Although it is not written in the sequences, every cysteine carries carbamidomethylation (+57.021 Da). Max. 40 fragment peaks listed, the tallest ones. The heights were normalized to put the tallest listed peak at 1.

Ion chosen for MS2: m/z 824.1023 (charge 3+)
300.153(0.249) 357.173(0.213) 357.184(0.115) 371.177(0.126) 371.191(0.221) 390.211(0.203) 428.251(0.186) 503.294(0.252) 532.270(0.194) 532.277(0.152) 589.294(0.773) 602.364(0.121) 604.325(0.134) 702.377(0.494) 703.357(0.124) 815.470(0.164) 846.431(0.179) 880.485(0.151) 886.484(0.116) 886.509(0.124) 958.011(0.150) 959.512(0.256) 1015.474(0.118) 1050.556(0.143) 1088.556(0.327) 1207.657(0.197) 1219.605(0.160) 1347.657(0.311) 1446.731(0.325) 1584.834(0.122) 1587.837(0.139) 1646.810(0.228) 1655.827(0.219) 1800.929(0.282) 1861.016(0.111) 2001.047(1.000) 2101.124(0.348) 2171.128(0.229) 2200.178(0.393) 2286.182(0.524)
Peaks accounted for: 300.153 [b3]; 371.191 [b4]; 532.270 [y6]; 589.294 [y7]; 702.377 [y8]; 815.470 [y9]; 886.509 [y10]; 1050.556 [y21 2+]; 1584.834 [b15]; 1655.827 [b16]; 1800.929 [y18]; 2001.047 [y20]; 2171.128 [y22]; 2286.182 [y23]
Suggested sequence: ALDAVSLDVNRGEMIALIGPSGSGK
Probability: 90%
Also possible: -
PTMs: none
Chemical formula: C105H180N30O36S
Monoisotopic mass: 2469.2897 Da
Error: -1.9 ppm
Matched intensity: 48%
Bond coverage: 10 of 24
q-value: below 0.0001
Protein match: Phosphonates import ATP-binding protein PhnC (phnC, Q9AB70)
Residues: 21-45
Organism: Caulobacter vibrioides
Likely co-fragmented peptide: TVVGAMELDEVLSQR, 2+, precursor 823.92. Ions: 390.211 [y3]; 428.251 [b5]; 503.294 [y4]; 602.364 [y5]; 846.431 [y7]; 959.512 [y8]; 1088.556 [y9]; 1219.605 [y10]; 1347.657 [y12]; 1446.731 [y13]

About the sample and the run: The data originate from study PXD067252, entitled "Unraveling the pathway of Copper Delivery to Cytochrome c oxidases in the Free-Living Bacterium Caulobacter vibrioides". The material is from Caulobacter vibrioides NA1000. Experimental condition: strain: NA1000; material: whole cells. Cleaved with trypsin. Note that the instrument was timsTOF Pro.